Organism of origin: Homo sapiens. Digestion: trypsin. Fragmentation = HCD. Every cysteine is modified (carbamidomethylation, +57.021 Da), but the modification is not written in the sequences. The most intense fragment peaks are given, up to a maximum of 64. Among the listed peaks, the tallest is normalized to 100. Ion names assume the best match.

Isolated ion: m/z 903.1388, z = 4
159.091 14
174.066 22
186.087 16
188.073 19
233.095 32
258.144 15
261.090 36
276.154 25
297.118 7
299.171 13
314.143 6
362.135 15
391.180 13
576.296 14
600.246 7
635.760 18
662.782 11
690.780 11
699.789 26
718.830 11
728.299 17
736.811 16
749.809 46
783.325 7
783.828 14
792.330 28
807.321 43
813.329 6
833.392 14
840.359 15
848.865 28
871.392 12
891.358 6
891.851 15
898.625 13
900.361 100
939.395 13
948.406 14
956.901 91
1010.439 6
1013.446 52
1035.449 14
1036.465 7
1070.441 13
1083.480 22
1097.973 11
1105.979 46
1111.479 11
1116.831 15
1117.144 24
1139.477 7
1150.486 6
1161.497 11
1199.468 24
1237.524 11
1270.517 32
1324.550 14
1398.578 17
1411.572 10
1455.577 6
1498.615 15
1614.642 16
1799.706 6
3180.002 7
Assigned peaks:
ion	m/z
y2	276.154
y3	391.180
y5	576.296
y7	833.392
y9	1035.449
y10	1150.486
y11	1237.524
y12	1324.550
y12²⁺	662.782
y13	1411.572
y14	1498.615
y14²⁺	749.809
y15²⁺	807.321
y16	1799.706
y16²⁺	900.361
y17²⁺	956.901
y18²⁺	1013.446
y20²⁺	1105.979
y28³⁺	1083.480
y29³⁺	1117.144
b2	261.090
b3	362.135
y2-H2O	258.144
y16-H2O²⁺	891.358
y16-NH3²⁺	891.851
y17-NH3²⁺	948.406
y21-NH3²⁺	1161.497
b13-H2O²⁺	783.828
a2	233.095
prec-H2O⁴⁺	898.625
internal QG	186.087
internal GQL	299.171
internal QGQ	314.143
Imm-W	159.091
Likeliest peptide: METW(+15.99)LHEQEAQGQLLWDSSSSDSDEQGKDEK
Reliability: uncertain
Alternative assignments: M(+15.99)ETWLHEQEAQGQLLWDSSSSDSDEQGKDEK (uncertain); METWLH(+15.99)EQEAQGQLLWDSSSSDSDEQGKDEK (outside chance)
Same sequence; the site is what is uncertain.
Source protein: Factor associated with metabolism and energy (CCDC198, Q9NVL8); Residues: 243-273